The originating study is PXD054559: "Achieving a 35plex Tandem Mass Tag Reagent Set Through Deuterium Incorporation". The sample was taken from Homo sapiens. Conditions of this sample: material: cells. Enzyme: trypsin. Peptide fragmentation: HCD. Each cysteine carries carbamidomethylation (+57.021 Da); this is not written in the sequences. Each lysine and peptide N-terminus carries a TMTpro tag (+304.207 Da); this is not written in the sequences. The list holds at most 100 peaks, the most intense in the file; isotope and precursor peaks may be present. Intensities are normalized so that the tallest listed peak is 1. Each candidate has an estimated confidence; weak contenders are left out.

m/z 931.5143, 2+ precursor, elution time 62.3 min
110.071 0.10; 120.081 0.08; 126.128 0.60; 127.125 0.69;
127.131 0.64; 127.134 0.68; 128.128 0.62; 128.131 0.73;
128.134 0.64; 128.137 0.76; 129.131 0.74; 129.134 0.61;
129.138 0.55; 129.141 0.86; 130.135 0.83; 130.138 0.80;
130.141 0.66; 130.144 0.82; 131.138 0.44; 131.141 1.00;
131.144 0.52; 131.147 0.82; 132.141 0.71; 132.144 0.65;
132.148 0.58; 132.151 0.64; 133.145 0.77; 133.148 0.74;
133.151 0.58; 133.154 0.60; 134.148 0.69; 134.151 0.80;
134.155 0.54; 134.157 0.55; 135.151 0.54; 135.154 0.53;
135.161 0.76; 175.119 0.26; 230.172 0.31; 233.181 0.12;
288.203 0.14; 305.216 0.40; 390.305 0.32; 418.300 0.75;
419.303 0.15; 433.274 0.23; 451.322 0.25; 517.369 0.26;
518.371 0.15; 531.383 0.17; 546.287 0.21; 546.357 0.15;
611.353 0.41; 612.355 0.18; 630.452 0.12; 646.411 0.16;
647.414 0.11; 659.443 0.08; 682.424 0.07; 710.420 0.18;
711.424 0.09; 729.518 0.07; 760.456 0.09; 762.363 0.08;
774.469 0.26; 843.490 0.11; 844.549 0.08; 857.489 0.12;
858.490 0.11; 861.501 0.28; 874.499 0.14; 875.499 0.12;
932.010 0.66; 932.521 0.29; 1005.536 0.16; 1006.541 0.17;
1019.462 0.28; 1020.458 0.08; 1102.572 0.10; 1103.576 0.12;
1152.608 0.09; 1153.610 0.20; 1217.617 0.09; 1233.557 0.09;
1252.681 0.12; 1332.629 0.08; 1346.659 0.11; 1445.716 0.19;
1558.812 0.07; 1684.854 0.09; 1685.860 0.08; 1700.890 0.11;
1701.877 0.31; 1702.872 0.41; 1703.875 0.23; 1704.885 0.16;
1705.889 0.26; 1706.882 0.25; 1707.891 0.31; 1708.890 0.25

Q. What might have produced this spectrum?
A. LVENGGMFVCK
Probability: 99%
Could also be: -

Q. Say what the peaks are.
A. imm F at 120.081, reporter at 126.128, reporter at 127.125, reporter at 127.131, reporter at 127.134, reporter at 128.128, reporter at 128.131, reporter at 128.134, reporter at 128.137, reporter at 129.131, reporter at 129.134, reporter at 129.138, reporter at 129.141, reporter at 130.135, reporter at 130.138, reporter at 130.141, reporter at 130.144, reporter at 131.138, reporter at 131.141, reporter at 131.144, reporter at 131.147, reporter at 132.141, reporter at 132.144, reporter at 132.148, reporter at 132.151, reporter at 133.145, reporter at 133.148, reporter at 133.151, reporter at 133.154, reporter at 134.148, reporter at 134.151, reporter at 134.155, reporter at 134.157, reporter at 135.151, reporter at 135.154, reporter at 135.161, cleaved tag at 305.216, a1 at 390.305, b1 at 418.300, b1 isotope at 419.303, y1 at 451.322, b2 at 517.369, b2 isotope at 518.371, y2 at 611.353, y2 isotope at 612.355, b3 at 646.411, b3 isotope at 647.414, y3 at 710.420, y3 isotope at 711.424, b4 at 760.456, y4 at 857.489, y4 isotope at 858.490, b6 at 874.499, b6 isotope at 875.499, b7 at 1005.536, b7 isotope at 1006.541, y7 at 1102.572, y7 isotope at 1103.576, b8 at 1152.608